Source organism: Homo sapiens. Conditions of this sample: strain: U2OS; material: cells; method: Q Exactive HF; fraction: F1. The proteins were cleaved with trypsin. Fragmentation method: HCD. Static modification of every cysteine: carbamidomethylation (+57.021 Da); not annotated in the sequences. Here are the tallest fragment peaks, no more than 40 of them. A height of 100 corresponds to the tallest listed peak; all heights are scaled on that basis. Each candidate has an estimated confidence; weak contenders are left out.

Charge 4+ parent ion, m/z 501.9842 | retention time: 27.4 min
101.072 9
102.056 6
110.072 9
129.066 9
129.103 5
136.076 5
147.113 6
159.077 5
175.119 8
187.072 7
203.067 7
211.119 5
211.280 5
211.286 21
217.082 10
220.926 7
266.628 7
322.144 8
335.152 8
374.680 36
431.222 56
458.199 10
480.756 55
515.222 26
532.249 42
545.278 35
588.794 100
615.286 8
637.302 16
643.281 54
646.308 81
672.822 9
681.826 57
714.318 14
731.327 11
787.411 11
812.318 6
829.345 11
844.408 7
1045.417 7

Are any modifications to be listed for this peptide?
No, none to report.

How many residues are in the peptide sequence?
The peptide has 18 residues.

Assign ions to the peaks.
{"175.119": "y1", "374.680": "y6 2+", "431.222": "y7 2+", "480.756": "y8 2+", "545.278": "y9 2+", "588.794": "y10 2+", "646.308": "y11 2+", "681.826": "y12 2+", "458.199": "b4", "515.222": "b5", "643.281": "b6", "322.144": "b6 2+", "714.318": "b7", "829.345": "b8", "1045.417": "b10", "731.327": "y6-NH3", "844.408": "y7-NH3", "637.302": "y11-H2O 2+", "672.822": "y12-H2O 2+", "211.119": "b2-NH3", "812.318": "b8-NH3", "615.286": "a6", "159.077": "internal-AD-CO", "187.072": "internal-AD", "203.067": "internal-DS", "217.082": "internal-SE", "101.072": "immonium Q", "102.056": "immonium E"}

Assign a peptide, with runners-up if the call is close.
ARDDGQADSEVLGECARR
Est. probability: 99%

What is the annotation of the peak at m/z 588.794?
That peak, m/z 588.794, is y10 2+: the last 10 residues (SEVLGECARR), charge 2+.